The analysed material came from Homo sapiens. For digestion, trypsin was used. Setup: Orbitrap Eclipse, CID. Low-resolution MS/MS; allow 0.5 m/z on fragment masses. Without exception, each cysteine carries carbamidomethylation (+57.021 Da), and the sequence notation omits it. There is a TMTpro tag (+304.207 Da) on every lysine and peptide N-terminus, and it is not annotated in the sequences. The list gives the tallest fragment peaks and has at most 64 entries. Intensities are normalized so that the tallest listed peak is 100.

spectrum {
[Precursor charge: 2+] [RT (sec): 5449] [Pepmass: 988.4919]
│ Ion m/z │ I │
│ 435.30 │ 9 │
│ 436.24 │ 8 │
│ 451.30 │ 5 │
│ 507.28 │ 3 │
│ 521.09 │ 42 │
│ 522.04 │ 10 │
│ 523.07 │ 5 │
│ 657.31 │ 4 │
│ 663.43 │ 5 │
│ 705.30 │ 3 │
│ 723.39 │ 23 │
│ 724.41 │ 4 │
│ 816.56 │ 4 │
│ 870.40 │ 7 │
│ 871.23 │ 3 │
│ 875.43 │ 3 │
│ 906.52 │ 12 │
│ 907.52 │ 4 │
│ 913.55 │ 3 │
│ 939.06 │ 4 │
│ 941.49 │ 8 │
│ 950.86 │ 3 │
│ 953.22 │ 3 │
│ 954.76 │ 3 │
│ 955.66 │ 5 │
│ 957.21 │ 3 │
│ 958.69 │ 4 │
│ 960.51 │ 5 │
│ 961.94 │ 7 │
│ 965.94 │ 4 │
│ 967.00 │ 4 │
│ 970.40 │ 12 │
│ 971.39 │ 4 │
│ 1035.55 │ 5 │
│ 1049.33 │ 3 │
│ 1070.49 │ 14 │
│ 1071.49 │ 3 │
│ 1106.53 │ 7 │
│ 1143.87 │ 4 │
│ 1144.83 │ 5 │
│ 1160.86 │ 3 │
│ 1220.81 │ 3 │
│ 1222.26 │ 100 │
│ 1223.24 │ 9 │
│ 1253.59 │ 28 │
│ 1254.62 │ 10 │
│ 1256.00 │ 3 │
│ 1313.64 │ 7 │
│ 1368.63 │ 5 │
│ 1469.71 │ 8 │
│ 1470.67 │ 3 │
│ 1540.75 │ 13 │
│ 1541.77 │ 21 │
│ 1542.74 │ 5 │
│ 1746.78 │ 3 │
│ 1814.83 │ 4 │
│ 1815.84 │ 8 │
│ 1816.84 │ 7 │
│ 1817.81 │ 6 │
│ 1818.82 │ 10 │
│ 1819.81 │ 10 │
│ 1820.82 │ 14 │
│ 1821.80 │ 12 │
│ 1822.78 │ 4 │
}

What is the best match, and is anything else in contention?
* MATDFAENELDLFR, almost certain

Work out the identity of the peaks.
y3 +LFR = 435.30 | y5 +LD = 663.43 | y7 +NE = 906.52 | y8 +E = 1035.55 | y9 +A = 1106.53 | y10 +F = 1253.59 | y11 +D = 1368.63 | y12 +T = 1469.71 | y13 +A = 1540.75 | b1 +M = 436.24 | b2 +A = 507.28 | b4 +TD = 723.39 | b5 +F = 870.40 | b6 +A = 941.49 | b7 +E = 1070.49 | b9 +NE = 1313.64 | b11 +LD = 1541.77 | b4-H2O = 705.30 | a6 = 913.55 | b4 iso1 = 724.41 | b5 iso1 = 871.23 | y7 iso1 = 907.52 | b7 iso1 = 1071.49 | y10 iso1 = 1254.62 | y12 iso1 = 1470.67 | b11 iso1 = 1542.74

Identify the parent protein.
Non-structural maintenance of chromosomes element 1 homolog (NSMCE1, Q8WV22), residues 97 to 110.